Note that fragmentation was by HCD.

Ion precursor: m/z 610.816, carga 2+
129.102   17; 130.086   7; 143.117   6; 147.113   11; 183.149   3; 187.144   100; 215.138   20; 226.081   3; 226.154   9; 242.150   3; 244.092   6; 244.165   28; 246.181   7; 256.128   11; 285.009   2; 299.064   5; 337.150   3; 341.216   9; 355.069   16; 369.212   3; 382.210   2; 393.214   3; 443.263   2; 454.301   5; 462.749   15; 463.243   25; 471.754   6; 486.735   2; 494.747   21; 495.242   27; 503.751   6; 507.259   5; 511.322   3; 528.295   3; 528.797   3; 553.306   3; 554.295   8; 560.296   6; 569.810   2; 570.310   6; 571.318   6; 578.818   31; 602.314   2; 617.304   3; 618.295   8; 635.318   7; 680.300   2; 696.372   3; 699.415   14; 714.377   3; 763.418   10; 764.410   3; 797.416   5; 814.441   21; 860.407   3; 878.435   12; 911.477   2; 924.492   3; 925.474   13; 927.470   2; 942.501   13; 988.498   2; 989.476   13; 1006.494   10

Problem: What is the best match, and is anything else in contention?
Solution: TLQDKQNM[Oxidation]VK (confidence 99%)

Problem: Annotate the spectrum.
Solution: 129.102 y_1-H2O | 130.086 y_1-NH3 | 147.113 y_1 | 187.144 a_2 | 215.138 b_2 | 242.150 internal-LQ | 244.092 internal-QD | 246.181 y_2 | 382.210 y_6++ | 393.214 y_3 | 443.263 y_4-CH4SO | 471.754 y_8-CH4SO++ | 494.747 y_8-H2O++ | 495.242 y_8-NH3++ | 503.751 y_8++ | 507.259 y_4 | 528.295 y_9-CH4SO++ | 528.797 y_9-CH4SO++ 13C | 560.296 y_9++ | 571.318 y_5-CH4SO | 578.818 parent-CH4SO++ | 618.295 y_5-NH3 | 635.318 y_5 | 696.372 b_6-H2O | 699.415 y_6-CH4SO | 714.377 b_6 | 763.418 y_6 | 814.441 y_7-CH4SO | 878.435 y_7 | 942.501 y_8-CH4SO | 988.498 y_8-H2O | 989.476 y_8-NH3 | 1006.494 y_8

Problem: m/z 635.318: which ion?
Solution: That peak, m/z 635.318, is y_5: the last 5 residues (QNMVK), charge 1+.

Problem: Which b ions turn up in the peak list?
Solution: b2 and b6.

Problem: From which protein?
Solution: Sorting nexin-9 (SNX9, Q9Y5X1), residues 530 to 539.